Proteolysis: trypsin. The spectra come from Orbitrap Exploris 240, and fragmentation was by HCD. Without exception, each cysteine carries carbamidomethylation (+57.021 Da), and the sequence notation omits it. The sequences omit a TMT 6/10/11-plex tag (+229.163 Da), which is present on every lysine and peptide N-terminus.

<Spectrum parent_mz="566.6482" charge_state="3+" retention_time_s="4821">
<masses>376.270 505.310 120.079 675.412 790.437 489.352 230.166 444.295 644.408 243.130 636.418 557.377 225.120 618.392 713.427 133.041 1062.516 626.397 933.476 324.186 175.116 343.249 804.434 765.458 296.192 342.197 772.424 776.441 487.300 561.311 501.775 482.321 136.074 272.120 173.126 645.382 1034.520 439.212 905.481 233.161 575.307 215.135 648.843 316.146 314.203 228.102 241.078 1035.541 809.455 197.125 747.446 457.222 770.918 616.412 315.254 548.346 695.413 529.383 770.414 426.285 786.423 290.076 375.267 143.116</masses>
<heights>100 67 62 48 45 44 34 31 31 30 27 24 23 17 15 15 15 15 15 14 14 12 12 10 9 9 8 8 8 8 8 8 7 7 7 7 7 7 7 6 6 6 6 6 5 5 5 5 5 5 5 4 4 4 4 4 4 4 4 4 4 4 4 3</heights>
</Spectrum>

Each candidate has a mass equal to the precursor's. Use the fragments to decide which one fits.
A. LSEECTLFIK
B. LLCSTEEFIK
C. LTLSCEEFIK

Best fit: C

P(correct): 99%
Fragment ions: y1 +K 376.27, y2 +I 489.35, y3 +F 636.42, y4 +E 765.46, b1 +L 343.25, b2 +T 444.30, b3 +L 557.38, b4 +S 644.41, b5 +C 804.43, b6 +E 933.48, b7 +E 1062.52, y4-H2O 747.45, b2-H2O 426.29, b4-H2O 626.40, b5-H2O 786.42, a1 315.25, a3 529.38, a4 616.41, a5 776.44, a6 905.48, a7 1034.52, internal-TL-H2O 197.13, internal-TL 215.14, internal-CE 290.08, imm. F 120.08, imm. C(cam) 133.04, whole tag 230.17